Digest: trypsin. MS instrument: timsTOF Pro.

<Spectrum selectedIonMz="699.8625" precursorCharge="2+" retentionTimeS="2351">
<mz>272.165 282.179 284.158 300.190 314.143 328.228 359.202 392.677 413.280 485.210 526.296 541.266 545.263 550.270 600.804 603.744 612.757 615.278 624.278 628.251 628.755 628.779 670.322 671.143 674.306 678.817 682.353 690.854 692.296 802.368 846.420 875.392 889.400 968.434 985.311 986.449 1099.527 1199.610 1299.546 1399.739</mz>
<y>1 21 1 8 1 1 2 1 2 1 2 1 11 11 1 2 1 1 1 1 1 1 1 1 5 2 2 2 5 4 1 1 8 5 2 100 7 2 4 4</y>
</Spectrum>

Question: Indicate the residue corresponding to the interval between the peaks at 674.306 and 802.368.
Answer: Difference 128.062, in line with glutamine (Q) (residue mass 128.059).

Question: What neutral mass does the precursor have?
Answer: 1397.710 Da, i.e. (m/z − 1.00728) × 2.

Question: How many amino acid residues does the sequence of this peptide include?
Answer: 13 residues in total.

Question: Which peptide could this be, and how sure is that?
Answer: {"LSVLPSQEGESPR": "99%"}

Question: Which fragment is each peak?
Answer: {"y2": 272.165, "b3-H2O": 282.179, "b3": 300.190, "y3": 359.202, "y7-H2O 2+": 392.677, "b4": 413.280, "y9-NH3 2+": 485.210, "y10-H2O 2+": 541.266, "y5": 545.263, "y10 2+": 550.270, "PSQEGE internal": 628.251, "y6": 674.306, "parent-H2O 2+": 690.854, "y7": 802.368, "y8": 889.400, "y9-H2O": 968.434, "y9": 986.449, "y10": 1099.527}